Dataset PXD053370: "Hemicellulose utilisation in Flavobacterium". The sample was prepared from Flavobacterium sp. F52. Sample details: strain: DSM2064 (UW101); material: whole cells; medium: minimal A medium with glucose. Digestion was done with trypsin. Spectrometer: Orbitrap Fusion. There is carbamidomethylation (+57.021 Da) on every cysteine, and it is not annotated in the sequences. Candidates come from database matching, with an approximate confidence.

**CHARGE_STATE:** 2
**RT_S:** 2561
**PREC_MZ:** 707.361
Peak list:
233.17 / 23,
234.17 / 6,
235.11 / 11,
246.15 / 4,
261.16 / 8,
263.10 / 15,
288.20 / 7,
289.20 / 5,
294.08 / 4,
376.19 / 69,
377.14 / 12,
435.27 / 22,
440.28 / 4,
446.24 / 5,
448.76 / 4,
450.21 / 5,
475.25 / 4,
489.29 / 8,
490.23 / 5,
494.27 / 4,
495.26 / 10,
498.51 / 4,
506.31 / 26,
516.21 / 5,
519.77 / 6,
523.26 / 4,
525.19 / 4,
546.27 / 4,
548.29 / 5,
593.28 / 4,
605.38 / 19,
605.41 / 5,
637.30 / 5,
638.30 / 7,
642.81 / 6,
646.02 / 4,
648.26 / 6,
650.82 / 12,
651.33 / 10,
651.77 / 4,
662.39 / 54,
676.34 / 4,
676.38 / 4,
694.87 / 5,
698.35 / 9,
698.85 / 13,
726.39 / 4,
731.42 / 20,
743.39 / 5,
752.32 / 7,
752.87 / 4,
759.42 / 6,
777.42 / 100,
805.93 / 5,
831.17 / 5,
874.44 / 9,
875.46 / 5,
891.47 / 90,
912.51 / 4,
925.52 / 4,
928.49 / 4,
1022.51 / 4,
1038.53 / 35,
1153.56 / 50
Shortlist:
  LFDFNDGVAFIR: 0.99
Calculated mass: 1412.7089 Da; Share of listed intensity explained: 75%; Cleavages seen: 10 of 11; Order taken from the database: I11-R12
Fragment annotation: 777.42 = y7 | 891.47 = y8 | 376.19 = b3 | 662.39 = y6 | 1153.56 = y10 | 1038.53 = y9 | 506.31 = y4 | 233.17 = a2 | 435.27 = y3 | 605.38 = y5 | 263.10 = FD internal | 698.85 = p-NH3++ | 377.14 = DFN internal | 650.82 = y11++ | 495.26 = a4 | 874.44 = y8-NH3 | 698.35 = p-H2O++ | 261.16 = b2 | 752.32 = b6 | 288.20 = y2 | 759.42 = y7-H2O | 519.77 = y9++ | 446.24 = y8++ | 637.30 = b5 | 523.26 = b4